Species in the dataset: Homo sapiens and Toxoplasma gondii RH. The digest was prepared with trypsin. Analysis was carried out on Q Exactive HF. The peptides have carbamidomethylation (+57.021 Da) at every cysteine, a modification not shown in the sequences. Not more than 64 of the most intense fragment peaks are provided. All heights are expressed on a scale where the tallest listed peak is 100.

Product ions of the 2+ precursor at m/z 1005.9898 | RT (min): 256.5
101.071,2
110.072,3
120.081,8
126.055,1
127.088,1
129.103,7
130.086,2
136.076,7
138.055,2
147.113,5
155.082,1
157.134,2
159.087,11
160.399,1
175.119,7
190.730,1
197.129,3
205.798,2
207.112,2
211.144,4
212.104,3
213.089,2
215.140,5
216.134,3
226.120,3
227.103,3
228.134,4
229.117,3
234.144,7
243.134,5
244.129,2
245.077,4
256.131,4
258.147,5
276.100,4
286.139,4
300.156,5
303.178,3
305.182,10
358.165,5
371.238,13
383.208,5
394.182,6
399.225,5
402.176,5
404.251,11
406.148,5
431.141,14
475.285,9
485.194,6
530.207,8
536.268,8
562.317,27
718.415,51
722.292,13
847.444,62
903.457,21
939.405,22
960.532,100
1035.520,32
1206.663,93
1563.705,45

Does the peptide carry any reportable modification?
Yes. On the peptide: oxidation on M7.

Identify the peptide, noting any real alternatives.
ADEDVQM[Oxidation]FVLEGVSAVASK
Match confidence: confident

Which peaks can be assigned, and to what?
y1+ = 147.11; y2+ = 234.14; y3+ = 305.18; y4+ = 404.25; y5+ = 475.29; y6+ = 562.32; y8+ = 718.42; y9+ = 847.44; y10+ = 960.53; y12+ = 1206.66; b4+ = 431.14; b5+ = 530.21; y1-H2O+ = 129.10; y1-NH3+ = 130.09; y2-H2O+ = 216.13; int(LE-CO) = 215.14; int(GVS-H2O) = 226.12; int(VQ) = 228.13; int(LE) = 243.13; int(GVS) = 244.13; int(DE) = 245.08; int(QM[Oxidation]) = 276.10; int(EGV) = 286.14; int(LEG) = 300.16; int(VLEG) = 399.23; Q immonium = 101.07; F immonium = 120.08